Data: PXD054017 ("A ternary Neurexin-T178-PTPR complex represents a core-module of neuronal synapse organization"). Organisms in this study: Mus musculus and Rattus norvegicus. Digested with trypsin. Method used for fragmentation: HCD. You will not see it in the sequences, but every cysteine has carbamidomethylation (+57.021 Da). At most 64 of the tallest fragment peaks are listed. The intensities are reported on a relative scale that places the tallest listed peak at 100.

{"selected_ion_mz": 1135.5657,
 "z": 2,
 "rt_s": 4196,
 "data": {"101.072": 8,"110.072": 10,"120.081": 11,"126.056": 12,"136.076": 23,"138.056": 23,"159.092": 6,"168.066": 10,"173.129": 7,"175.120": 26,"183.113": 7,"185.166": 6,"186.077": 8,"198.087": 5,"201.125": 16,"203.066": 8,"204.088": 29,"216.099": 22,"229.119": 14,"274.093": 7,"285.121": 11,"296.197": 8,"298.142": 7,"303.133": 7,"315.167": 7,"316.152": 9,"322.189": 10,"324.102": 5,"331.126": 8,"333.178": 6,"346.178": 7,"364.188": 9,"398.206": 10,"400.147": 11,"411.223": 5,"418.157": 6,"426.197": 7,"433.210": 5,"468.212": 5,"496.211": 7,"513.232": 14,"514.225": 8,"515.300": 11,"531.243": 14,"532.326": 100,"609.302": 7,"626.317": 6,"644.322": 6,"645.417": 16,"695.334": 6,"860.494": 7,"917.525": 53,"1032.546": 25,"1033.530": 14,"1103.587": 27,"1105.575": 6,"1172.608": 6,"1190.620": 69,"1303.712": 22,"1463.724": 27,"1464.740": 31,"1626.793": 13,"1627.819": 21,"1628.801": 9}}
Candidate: LDSQSLYCISADGSQLPLFR
Assignment confidence: secure
Mods: only the fixed ones | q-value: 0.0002 | Precursor neutral mass: 2269.117 Da | Order not shown by the fragments: L1-D2, Q4-S5, S14-Q15, P17-L18
What each peak is: {"imm(Q)": 101.07, "imm(F)": 120.08, "imm(Y)": 136.08, "y(1)": 175.12, "SQ-H2O internal": 198.09, "a(2)": 201.13, "DS internal": 203.07, "SQ internal": 216.10, "b(2)": 229.12, "SQS-H2O internal": 285.12, "b(3)-H2O": 298.14, "SQS internal": 303.13, "b(3)": 316.15, "y(2)": 322.19, "YC internal": 324.10, "DSQ internal": 331.13, "SLY-H2O internal": 346.18, "SLY internal": 364.19, "DSQS internal": 418.16, "b(4)-H2O": 426.20, "b(5)-H2O": 513.23, "y(4)-NH3": 515.30, "b(5)": 531.24, "y(4)": 532.33, "b(6)-H2O": 626.32, "b(6)": 644.32, "y(5)": 645.42, "y(7)": 860.49, "y(8)": 917.53, "y(9)": 1032.55, "y(10)": 1103.59, "y(11)-H2O": 1172.61, "y(11)": 1190.62, "y(12)": 1303.71, "y(13)": 1463.72, "y(13) 13C": 1464.74, "y(14)": 1626.79}